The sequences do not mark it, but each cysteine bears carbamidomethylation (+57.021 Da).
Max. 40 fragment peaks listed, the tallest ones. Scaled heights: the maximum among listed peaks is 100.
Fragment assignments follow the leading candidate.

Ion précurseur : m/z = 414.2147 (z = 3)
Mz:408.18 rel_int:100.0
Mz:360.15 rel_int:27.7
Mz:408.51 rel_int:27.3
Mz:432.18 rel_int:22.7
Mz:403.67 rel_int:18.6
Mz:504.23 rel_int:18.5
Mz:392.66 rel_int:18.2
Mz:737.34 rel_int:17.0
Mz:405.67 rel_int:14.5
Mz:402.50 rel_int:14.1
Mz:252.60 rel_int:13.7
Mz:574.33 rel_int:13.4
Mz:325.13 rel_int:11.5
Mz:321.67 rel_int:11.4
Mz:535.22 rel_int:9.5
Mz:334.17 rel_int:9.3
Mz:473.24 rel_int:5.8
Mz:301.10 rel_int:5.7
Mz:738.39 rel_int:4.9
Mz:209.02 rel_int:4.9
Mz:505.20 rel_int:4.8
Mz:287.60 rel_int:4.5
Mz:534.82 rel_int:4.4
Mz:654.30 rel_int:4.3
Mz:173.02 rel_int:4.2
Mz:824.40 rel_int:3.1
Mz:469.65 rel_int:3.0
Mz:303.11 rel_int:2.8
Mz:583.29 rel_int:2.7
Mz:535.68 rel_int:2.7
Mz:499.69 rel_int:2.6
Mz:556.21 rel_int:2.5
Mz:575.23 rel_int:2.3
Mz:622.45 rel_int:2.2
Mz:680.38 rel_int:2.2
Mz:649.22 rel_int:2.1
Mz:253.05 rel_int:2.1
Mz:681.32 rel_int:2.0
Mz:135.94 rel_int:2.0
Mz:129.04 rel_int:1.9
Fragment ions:
y3 +ARG	303.11
y4 +G	360.15
y6 +SG	504.23
y6²⁺	252.60
y7²⁺ +Y	334.17
b5	473.24
b6 +T	574.33
b6²⁺	287.60
b7 +Y	737.34
b8 +S	824.40
b10²⁺ +GG	469.65
b12²⁺ +AR	583.29
y7-H2O²⁺	325.13
b8-H2O²⁺	403.67
b9-H2O²⁺	432.18
precursor-H2O³⁺	408.18
Imm-Y	135.94
b6 iso1	575.23
b7 iso1	738.39
Potential peptides:
1. KGSTVTYSGGARG | 0.99
Elemental formula: C51H85N17O19
Calculated mass: 1239.6208 Da
Error: +1.2 ppm
Matched intensity: 66%
Bond coverage: 7 of 12
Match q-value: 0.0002
Measured neutral mass: 1239.622 Da
Order taken from the database: K1-V5, A11-R12

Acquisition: The sample analysed here came from Acidithiobacillus caldus. Sample conditions: material: planktonic cells. Digestion was done with trypsin. The mass spectrometer was LTQ Orbitrap Elite. Low-resolution MS/MS; allow 0.5 m/z on fragment masses.